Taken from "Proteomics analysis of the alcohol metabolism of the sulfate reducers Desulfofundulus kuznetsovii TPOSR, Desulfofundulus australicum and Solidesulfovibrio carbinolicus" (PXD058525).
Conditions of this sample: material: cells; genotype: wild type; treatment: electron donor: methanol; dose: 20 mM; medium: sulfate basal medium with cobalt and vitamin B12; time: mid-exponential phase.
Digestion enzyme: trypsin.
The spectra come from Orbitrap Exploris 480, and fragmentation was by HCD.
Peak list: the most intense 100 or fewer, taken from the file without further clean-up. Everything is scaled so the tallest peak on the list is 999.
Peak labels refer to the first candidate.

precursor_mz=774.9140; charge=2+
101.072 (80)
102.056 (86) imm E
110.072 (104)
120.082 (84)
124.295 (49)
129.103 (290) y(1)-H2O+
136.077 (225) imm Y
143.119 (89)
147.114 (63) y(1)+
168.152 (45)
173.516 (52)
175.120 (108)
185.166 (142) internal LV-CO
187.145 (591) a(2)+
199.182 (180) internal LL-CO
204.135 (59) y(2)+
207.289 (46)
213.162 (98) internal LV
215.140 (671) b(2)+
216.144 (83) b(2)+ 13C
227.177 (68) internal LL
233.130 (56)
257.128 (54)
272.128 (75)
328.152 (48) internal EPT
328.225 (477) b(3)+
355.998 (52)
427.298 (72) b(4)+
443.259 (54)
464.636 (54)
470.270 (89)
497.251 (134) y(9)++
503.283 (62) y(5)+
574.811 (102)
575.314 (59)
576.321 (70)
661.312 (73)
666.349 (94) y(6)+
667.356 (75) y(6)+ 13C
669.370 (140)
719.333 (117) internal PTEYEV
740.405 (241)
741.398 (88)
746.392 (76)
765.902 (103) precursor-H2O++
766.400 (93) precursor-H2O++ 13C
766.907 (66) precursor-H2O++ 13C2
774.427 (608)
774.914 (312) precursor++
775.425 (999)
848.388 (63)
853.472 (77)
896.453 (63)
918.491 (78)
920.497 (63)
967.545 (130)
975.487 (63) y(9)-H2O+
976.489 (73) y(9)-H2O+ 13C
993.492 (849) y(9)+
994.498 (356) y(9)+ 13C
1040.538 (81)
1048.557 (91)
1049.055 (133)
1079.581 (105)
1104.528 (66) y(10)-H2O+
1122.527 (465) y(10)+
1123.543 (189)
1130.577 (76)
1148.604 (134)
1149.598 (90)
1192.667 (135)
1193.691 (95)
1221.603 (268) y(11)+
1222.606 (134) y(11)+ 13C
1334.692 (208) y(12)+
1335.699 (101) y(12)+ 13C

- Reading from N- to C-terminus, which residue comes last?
  The residue is lysine (K).

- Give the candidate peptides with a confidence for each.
  TLLVEPTEYEVAGK [99%]

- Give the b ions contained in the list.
  b2, b3 and b4.

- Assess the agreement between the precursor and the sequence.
  The theoretical value, m/z 774.9114, yields a relative error of +3.3 ppm.

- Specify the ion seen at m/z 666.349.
  The ion observed at m/z 666.349 is y(6)+. It represents the last 6 residues (YEVAGK), charge 1+.

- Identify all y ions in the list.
  y1, y2, y5, y6, y9, y10, y11 and y12.